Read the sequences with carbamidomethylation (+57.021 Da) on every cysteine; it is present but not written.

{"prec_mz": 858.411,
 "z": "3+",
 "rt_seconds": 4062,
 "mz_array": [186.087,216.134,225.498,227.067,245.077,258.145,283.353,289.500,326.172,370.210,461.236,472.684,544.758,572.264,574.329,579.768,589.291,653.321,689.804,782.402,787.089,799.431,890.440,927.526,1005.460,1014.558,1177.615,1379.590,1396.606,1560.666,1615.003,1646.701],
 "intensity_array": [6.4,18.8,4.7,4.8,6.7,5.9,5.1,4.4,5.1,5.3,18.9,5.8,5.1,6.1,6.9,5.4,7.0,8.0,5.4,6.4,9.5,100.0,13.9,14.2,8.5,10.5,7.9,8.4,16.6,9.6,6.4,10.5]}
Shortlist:
1. EDFKDRVDEFDYSKPLQGQEK, probability 90%
Modified residues: none | Formula: C113H169N29O40 | Explained intensity: 80% | Backbone bonds with an ion: 9 of 20 | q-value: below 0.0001 | Measured neutral mass: 2572.211 Da | Order not fixed by the main ion series: E1-D2, F3-V7, E9-D11, P15-L16, G18-K21
Marked peaks: 799.431 -> y7, 461.236 -> y4, 216.134 -> SK internal, 1396.606 -> b11, 927.526 -> y8, 890.440 -> b7, 1646.701 -> b13, 1014.558 -> y9, 1005.460 -> b8, 1379.590 -> b11-NH3, 653.321 -> PLQGQE internal, 1177.615 -> y10, 589.291 -> y5, 245.077 -> b2, 186.087 -> QG internal, 782.402 -> y7-NH3, 572.264 -> y5-NH3, 258.145 -> y2-H2O, 689.804 -> b11-H2O++, 227.067 -> b2-H2O

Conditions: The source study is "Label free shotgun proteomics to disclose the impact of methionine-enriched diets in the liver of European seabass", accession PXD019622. The sample derives from Dicentrarchus labrax. Sample conditions: material: liver; time: 85 days of feeding. Digestion of the proteins employed trypsin. Mass spectrometer used: Q Exactive.